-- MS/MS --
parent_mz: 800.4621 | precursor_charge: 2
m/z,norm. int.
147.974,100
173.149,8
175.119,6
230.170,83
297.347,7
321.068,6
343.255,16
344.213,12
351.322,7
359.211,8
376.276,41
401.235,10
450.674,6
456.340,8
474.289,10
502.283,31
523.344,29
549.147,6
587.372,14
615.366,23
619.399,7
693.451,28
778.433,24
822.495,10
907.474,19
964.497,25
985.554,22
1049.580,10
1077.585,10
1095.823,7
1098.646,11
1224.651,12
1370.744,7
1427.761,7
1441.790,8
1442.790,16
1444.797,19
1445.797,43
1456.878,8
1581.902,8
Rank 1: [+229.1629]-NGTIYEGIFK[+229.1629]
Assignment confidence: 99%
Could also be: none found
Precursor mass error: +1.4 ppm; Bond coverage: 9 of 9; Protein's organism: Canis lupus
Peak identities: 230.170 [intact tag]; 344.213 [b(1)]; 376.276 [y(1)]; 401.235 [b(2)]; 474.289 [a(3)]; 502.283 [b(3)]; 523.344 [y(2)]; 587.372 [a(4)]; 615.366 [b(4)]; 619.399 [y(3)-17]; 693.451 [y(4)]; 778.433 [b(5)]; 822.495 [y(5)]; 907.474 [b(6)]; 964.497 [b(7)]; 985.554 [y(6)]; 1049.580 [a(8)]; 1077.585 [b(8)]; 1098.646 [y(7)]; 1224.651 [b(9)]

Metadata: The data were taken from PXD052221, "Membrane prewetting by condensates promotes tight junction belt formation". Sample organism: Canis lupus familiaris. Sample conditions: strain: MDCK-II. enzyme=trypsin. Analysis was carried out on Orbitrap Fusion Lumos.